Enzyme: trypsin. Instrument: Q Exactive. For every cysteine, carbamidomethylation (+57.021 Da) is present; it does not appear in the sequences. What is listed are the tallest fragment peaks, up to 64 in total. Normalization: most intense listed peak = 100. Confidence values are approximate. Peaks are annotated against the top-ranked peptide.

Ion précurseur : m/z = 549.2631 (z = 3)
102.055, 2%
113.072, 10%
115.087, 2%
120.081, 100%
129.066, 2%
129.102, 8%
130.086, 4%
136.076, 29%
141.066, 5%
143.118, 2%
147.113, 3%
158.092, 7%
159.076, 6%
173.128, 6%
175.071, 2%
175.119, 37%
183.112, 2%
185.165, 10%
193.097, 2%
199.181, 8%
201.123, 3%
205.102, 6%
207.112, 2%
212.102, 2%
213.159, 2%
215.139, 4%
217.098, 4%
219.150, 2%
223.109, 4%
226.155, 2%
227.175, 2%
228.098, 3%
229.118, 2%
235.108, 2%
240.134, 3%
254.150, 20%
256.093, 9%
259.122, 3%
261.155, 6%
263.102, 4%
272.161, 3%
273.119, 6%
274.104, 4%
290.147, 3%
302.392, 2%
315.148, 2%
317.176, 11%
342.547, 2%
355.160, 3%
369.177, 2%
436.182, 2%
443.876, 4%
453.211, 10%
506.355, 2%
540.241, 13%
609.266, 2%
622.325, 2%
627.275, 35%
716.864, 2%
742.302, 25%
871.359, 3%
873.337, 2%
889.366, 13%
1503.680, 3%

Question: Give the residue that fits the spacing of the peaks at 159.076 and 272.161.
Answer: Observed 113.085, residue mass 113.084, matched to leucine or isoleucine (L/I).

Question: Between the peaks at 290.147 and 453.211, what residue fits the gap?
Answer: The peaks are 163.064 apart, matching tyrosine (Y) with residue mass 163.063.

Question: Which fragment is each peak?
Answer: 175.12: y1+ +R, 290.15: y2+ +D, 453.21: y3+ +Y, 540.24: y4+ +S, 627.28: y5+ +S, 742.30: y6+ +D, 889.37: y7+ +F, 159.08: b2+ +GT, 272.16: b3+ +L, 158.09: y1-NH3+, 273.12: y2-NH3+, 436.18: y3-NH3+, 609.27: y5-H2O+, 871.36: y7-H2O+, 141.07: b2-H2O+, 254.15: b3-H2O+, 173.13: int(TV-CO), 175.07: int(SS), 183.11: int(TV-H2O), 199.18: int(LL-CO), 201.12: int(TV), 215.14: int(TL), 227.18: int(LL), 229.12: int(LD), 235.11: int(FD-CO), 256.09: int(DGT-H2O), 263.10: int(FD), 274.10: int(DGT), 120.08: immonium F, 136.08: immonium Y

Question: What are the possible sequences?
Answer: GTLLDGTVFDSSYDR (99%)

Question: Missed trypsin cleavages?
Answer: Zero missed sites.

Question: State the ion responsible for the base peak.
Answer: The peak at m/z 120.081 is immonium F: the immonium ion of phenylalanine.

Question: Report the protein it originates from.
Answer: Peptidyl-prolyl cis-trans isomerase (HMPREF9195_00806, A0AA87TFA8, Treponema medium), residues 168 to 182.